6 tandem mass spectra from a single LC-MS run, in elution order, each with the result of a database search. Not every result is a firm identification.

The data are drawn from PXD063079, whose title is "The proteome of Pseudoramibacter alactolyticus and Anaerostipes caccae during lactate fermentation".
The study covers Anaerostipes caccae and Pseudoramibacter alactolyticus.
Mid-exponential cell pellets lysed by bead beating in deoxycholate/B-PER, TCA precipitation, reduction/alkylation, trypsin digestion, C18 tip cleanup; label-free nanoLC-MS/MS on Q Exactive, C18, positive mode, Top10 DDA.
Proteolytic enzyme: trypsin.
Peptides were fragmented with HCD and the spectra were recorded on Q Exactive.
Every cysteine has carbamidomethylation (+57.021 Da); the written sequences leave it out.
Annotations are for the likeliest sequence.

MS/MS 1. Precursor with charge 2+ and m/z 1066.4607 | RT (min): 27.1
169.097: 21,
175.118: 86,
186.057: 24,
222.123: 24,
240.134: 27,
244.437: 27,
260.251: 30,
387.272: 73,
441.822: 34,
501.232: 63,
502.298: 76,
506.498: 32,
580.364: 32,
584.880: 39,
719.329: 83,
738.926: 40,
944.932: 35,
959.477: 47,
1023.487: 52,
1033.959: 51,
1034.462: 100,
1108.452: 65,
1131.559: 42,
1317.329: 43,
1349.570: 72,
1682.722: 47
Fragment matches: 175.118 (y1 +R); 387.272 (y3 +VI); 502.298 (y4 +D); 1023.487 (y9); 501.232 (b4); 719.329 (b6 +FA); 1108.452 (b10); 959.477 (y9-CH4SO); 240.134 (b2-NH3); 1033.959 (precursor-CH4SO^2); 1034.462 (precursor-CH4SO^2 13C)
Best match: KQEDFAGCGDGTM[Oxidation]TDDVIR with an M+1 precursor, 90%
Calculated monoisotopic mass: 2129.8994 Da; Backbone bonds with an ion: 6 of 18

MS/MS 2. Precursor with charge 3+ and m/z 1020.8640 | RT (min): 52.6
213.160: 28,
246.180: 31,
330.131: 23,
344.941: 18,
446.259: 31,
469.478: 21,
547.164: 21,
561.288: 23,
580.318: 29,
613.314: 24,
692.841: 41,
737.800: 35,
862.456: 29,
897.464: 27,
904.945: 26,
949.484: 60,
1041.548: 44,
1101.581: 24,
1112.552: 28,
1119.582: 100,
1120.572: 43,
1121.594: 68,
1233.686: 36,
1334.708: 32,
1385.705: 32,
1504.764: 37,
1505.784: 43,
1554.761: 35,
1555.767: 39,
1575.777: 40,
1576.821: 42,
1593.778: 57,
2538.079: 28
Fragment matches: 246.180 (y2 +VK); 446.259 (y4 +AE); 561.288 (y5 +D); 862.456 (y8 +STL); 949.484 (y9 +S); 1119.582 (y11 +VA); 1504.764 (y15); 580.318 (b5); 1041.548 (b9); 692.841 (b12^2 +IDD); 1554.761 (b14 +VA); 1101.581 (y11-H2O); 1593.778 (b15-H2O); 904.945 (b17-H2O^2); 213.160 (int(VI)); 330.131 (int(DDV)); 1555.767 (b14 13C)
Best match: SNKHIYAQVIDDVAGNTLVASSTLDAEVK with an M+2 precursor, 80%; else SNKHIYAQVIDDVAGN[Deamidated]TLVASSTLDAEVK with an M+1 precursor, 10%

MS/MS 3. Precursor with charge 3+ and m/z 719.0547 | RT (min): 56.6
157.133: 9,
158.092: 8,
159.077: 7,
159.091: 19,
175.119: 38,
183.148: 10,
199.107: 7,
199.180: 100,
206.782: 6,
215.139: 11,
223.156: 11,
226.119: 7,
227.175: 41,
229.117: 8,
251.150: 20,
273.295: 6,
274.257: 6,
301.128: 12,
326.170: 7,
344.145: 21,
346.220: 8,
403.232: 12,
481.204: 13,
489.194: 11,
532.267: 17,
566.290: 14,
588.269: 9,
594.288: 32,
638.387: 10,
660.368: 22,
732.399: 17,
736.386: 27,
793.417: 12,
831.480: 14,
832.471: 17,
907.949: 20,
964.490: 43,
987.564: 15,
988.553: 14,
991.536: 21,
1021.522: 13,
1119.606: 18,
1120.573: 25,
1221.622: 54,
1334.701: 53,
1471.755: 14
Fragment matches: 175.119 (y1 +R); 403.232 (y3 +ID); 532.267 (y4 +E); 660.368 (y5 +K); 991.536 (y8 +SML); 1120.573 (y9 +E); 1221.622 (y10 +T); 1334.701 (y11 +L); 1471.755 (y12 +H); 736.386 (y12^2); 907.949 (y15^2 +DDI); 964.490 (y16^2 +L); 227.175 (b2 +II); 158.092 (y1-NH3); 199.180 (a2); 215.139 (int(LT)); 223.156 (int(IH-CO)); 229.117 (int(LD)); 251.150 (int(IH)); 344.145 (int(LDD)); 481.204 (int(DDIH))
Best match: IILDDIHLTESMLKEIDR with an M+1 precursor, 99%
Calculated monoisotopic mass: 2153.1402 Da; Backbone bonds with an ion: 11 of 17

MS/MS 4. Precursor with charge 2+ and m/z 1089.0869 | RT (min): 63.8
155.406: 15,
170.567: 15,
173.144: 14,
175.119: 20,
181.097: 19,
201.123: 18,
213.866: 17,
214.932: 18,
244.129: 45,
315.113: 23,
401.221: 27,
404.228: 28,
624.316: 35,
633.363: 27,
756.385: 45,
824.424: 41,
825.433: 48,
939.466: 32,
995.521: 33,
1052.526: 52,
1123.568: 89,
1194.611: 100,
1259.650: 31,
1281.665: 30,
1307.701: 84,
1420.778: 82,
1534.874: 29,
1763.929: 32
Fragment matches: 175.119 (y1 +R); 404.228 (y3 +QT); 624.316 (y5 +GY); 824.424 (y7 +SL); 939.466 (y8 +D); 1052.526 (y9 +L); 1123.568 (y10 +A); 1194.611 (y11 +A); 1307.701 (y12 +L); 1420.778 (y13 +I); 756.385 (b7); 1534.874 (b15-H2O); 201.123 (int(SL)); 244.129 (int(DK)); 825.433 (y7 13C)
Best match: GIDKNDIILAALDSLGYQTR with an M+1 precursor, 98%
Calculated monoisotopic mass: 2175.1535 Da; Backbone bonds with an ion: 10 of 19

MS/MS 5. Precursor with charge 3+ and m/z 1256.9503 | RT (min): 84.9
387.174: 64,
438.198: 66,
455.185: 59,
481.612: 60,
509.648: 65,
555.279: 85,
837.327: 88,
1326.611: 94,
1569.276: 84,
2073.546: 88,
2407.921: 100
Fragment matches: 1569.276 (y27^2); 1326.611 (b12)
Best match: AEEYHQEAIAALAGIQRDTIFLEEMADFICRR with an M+2 precursor, 60%

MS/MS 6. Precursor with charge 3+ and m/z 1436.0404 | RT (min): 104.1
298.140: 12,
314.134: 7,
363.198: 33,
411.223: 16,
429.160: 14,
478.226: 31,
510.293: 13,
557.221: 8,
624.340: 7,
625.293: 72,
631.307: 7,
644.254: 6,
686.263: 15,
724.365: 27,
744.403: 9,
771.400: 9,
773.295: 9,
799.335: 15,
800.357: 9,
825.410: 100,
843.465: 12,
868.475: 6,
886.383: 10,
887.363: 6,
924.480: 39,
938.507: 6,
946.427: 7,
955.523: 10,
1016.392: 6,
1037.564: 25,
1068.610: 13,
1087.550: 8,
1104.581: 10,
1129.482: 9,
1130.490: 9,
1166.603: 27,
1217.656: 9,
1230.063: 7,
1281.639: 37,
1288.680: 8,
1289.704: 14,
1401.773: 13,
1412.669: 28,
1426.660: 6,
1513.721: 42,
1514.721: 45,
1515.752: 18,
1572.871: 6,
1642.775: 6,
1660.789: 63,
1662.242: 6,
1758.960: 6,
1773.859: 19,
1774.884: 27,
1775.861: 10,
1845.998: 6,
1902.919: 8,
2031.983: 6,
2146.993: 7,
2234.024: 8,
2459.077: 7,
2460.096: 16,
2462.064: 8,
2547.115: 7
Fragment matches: 363.198 (y3 +TSR); 478.226 (y4 +D); 625.293 (y5 +F); 724.365 (y6 +V); 825.410 (y7 +T); 924.480 (y8 +V); 1037.564 (y9 +L); 1166.603 (y10 +E); 1281.639 (y11 +D); 1412.669 (y12 +M); 1513.721 (y13 +T); 1660.789 (y14 +F); 1773.859 (y15 +I); 1902.919 (y16 +E); 2031.983 (y17 +Q[Deamidated]); 2146.993 (y18 +D); 2234.024 (y19 +S); 2460.096 (y21 +PE); 2547.115 (y22 +S); 631.307 (b6); 744.403 (b7 +L); 843.465 (b8 +V); 1104.581 (b10 +NF); 1217.656 (b11 +L); 1288.680 (b12 +A); 1401.773 (b13 +L); 1642.775 (y14-H2O); 1087.550 (b10-NH3); 298.140 (int(PEA)); 314.134 (int(SPE)); 411.223 (int(LPEA)); 429.160 (int(PESD)); 510.293 (int(PEALV)); 624.340 (int(PEALVN)); 1514.721 (y13 13C)
Best match: GYLPEALVNFLALLGWSPESDQ[Deamidated]EIFTMDELVTVFDTSR with an M+2 precursor, 80%; else GYLPEALVNFLALLGWSPESDQEIFTMDELVTVFDTSR with an M+3 precursor, 10%